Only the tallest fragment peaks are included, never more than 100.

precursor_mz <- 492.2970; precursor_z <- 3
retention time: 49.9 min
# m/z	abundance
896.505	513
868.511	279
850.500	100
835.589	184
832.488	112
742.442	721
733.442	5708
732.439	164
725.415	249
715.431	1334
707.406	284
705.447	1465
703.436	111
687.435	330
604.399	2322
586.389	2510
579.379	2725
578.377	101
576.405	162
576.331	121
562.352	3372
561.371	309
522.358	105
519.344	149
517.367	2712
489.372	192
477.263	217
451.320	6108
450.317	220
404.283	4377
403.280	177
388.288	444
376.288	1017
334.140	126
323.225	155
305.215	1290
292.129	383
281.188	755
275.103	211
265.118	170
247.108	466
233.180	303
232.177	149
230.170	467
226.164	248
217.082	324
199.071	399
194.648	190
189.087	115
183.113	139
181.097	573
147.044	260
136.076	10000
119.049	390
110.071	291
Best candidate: [+304.2071]-VISEYQK[+304.2071] (99%)
Mods: a TMTpro tag on the N-terminus and a TMTpro tag on K7; Share of listed intensity explained: 87%; Bonds covered: 6 of 6; Stretches of unproven order: none
Marked peaks: y1 = 451.320 | y1++ = 226.164 | y2 = 579.379 | y3 = 742.442 | b1 = 404.283 | b2 = 517.367 | b3 = 604.399 | b4 = 733.442 | b5 = 896.505 | y2-H2O = 561.371 | y2-NH3 = 562.352 | y3-NH3 = 725.415 | b3-H2O = 586.389 | b4-H2O = 715.431 | a1 = 376.288 | a2 = 489.372 | a3 = 576.405 | a4 = 705.447 | a5 = 868.511 | internal SE-CO = 189.087 | internal SE-H2O = 199.071 | internal SE = 217.082 | internal YQ = 292.129 | immonium Y = 136.076 | whole tag = 305.215

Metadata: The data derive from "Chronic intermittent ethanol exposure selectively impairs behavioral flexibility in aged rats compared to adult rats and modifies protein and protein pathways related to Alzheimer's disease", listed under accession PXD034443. Sampled organism(s): Rattus norvegicus. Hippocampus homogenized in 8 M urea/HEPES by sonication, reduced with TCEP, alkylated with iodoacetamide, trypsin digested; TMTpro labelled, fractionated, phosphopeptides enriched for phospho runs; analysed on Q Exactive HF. The sample: material: hippocampus; time: aged (70 weeks old at start); tmt mix: ethanol gavage and water gavage rats; fraction: 7. The proteins underwent trypsin digestion. Acquired on Q Exactive HF.